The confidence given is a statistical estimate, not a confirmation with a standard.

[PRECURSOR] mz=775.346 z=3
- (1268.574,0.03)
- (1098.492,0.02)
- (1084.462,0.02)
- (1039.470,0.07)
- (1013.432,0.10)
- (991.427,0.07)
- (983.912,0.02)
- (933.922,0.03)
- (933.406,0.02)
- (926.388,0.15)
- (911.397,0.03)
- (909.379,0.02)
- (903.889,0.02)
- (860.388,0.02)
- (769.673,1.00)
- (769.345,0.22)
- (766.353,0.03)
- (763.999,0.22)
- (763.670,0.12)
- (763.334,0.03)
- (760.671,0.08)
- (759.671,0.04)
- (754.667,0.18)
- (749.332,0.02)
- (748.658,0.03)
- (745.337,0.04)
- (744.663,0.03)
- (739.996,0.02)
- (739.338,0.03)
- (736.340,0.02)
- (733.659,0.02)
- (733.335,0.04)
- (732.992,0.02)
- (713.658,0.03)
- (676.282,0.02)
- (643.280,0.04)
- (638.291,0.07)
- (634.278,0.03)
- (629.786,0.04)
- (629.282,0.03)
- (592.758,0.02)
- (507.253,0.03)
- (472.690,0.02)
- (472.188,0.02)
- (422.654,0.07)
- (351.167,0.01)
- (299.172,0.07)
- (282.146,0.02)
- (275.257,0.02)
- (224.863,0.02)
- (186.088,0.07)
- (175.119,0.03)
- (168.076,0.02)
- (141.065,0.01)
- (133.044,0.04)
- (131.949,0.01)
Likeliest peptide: QGLC[Carbamidomethyl]FAEVLQTIC[Carbamidomethyl]QMASSSR + a calcium ion in place of two protons (+37.947 Da) (site open) (prob. 90%)
From protein: Fibrillin-2 (FBN2, P35556)
Location: 2383-2402
Matched peaks:
769.673 parent-NH3+++
769.345 parent-H2O+++
926.388 y8
1013.432 y17++
299.172 b3
638.291 y6
186.088 b2
1039.470 y9
133.044 immonium C(cam)
766.353 y7
507.253 y5
1268.574 y11
175.119 y1
1098.492 y19++
168.076 b2-H2O
749.332 y7-NH3
282.146 b3-NH3

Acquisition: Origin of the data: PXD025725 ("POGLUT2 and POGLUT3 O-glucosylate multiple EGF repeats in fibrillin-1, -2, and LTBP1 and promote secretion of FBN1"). Source species: Homo sapiens. Sample conditions: strain: HEK293T; material: recombinant protein purified from conditioned medium; genotype: wild type; protein: FBN2 C-terminal fragment. The digestion used trypsin. Mass spectrometer: Q Exactive. Fragmentation method: HCD.